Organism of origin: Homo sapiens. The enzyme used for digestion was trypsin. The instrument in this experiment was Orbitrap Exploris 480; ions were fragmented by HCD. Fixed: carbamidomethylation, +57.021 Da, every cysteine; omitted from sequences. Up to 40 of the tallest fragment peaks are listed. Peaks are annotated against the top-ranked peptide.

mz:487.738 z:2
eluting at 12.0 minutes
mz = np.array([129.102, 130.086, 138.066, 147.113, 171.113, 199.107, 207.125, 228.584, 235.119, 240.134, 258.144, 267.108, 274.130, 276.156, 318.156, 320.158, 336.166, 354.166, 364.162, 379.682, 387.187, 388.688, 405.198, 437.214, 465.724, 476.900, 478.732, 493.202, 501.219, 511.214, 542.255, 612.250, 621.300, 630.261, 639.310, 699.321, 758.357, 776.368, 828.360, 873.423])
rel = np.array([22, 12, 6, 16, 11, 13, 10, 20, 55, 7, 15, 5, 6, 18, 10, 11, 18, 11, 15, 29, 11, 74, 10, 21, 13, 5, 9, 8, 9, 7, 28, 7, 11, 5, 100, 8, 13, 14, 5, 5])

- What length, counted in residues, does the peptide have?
  It contains 8 residues.

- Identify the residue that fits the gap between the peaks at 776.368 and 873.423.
  A gap of 97.055 fits proline (P), residue mass 97.053.

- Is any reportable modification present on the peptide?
  No reportable modification.

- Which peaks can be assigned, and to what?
  129.102 = y1-H2O+, 130.086 = y1-NH3+, 147.113 = y1+, 171.113 = a2+, 199.107 = b2+, 207.125 = PH-CO internal, 235.119 = PH internal, 258.144 = y2-H2O+, 267.108 = HE internal, 276.156 = y2+, 318.156 = b3-H2O+, 320.158 = y5++, 336.166 = b3+, 364.162 = PHE internal, 379.682 = y6-H2O++, 387.187 = y3-H2O+, 388.688 = y6++, 405.198 = y3+, 437.214 = y7++, 478.732 = p-H2O++, 493.202 = PHEE internal, 501.219 = HPHE internal, 542.255 = y4+, 621.300 = y5-H2O+, 639.310 = y5+, 699.321 = b6+, 758.357 = y6-H2O+, 776.368 = y6+, 828.360 = b7+, 873.423 = y7+

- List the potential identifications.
  TPHPHEEK - 99%

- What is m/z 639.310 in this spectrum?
  You are looking at y5+ at m/z 639.310, which corresponds to the last 5 residues (PHEEK), charge 1+.

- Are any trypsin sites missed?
  Zero.

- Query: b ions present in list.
  b2, b3, b6 and b7.